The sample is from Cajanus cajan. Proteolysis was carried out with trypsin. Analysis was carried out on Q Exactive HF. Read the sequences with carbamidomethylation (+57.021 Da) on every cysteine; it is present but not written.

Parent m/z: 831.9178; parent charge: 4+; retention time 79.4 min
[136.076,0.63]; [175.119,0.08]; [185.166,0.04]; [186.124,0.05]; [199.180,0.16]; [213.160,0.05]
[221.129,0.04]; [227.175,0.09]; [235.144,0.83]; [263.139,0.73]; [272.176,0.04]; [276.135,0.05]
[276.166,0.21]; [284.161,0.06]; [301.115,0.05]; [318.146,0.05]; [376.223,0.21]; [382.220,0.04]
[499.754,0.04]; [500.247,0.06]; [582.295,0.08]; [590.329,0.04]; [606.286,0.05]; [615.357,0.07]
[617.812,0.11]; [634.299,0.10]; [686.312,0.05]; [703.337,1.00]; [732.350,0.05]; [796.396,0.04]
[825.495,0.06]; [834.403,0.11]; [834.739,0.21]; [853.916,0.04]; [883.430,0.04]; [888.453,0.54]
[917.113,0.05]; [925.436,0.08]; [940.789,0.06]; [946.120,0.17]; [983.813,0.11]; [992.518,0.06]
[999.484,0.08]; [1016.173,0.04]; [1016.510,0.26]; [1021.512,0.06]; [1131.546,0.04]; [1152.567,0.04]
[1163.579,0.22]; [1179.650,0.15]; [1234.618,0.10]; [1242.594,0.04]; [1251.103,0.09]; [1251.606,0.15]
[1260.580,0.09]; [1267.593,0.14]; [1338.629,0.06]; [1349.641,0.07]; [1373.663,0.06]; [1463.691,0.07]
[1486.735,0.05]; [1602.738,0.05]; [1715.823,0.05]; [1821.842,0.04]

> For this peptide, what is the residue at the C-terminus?
R (arginine).

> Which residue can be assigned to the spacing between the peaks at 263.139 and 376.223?
Measured gap 113.084 versus residue mass 113.084: a match to leucine or isoleucine (L/I).

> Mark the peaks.
175.119 = y1, 276.166 = y2, 606.286 = y5, 703.337 = y6, 888.453 = y8, 1016.510 = y9, 1163.579 = y10, 582.295 = y10²⁺, 1234.618 = y11, 617.812 = y11²⁺, 1349.641 = y12, 1463.691 = y13, 732.350 = y13²⁺, 1251.103 = y22²⁺, 834.403 = y22³⁺, 883.430 = y23³⁺, 917.113 = y24³⁺, 946.120 = y25³⁺, 983.813 = y26³⁺, 1021.512 = y27³⁺, 263.139 = b2, 376.223 = b3, 686.312 = y6-NH3, 999.484 = y9-NH3, 499.754 = y9-H2O²⁺, 500.247 = y9-NH3²⁺, 1242.594 = y22-NH3²⁺, 235.144 = a2, 185.166 = internal VI-CO, 186.124 = internal GK, 199.180 = internal IL-CO, 213.160 = internal VI, 227.175 = internal IL, 276.135 = internal FQ, 301.115 = internal NDA, 382.220 = internal PQR, 136.076 = imm. Y, 834.739 = y22³⁺ 13C, 1251.606 = y22²⁺ 13C

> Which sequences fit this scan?
YVILSTFPQRPTTDEINDAFQGKPSNETR
Probability correct: 99%

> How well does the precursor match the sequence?
The expected m/z is 831.9178, making the error 0.0 ppm.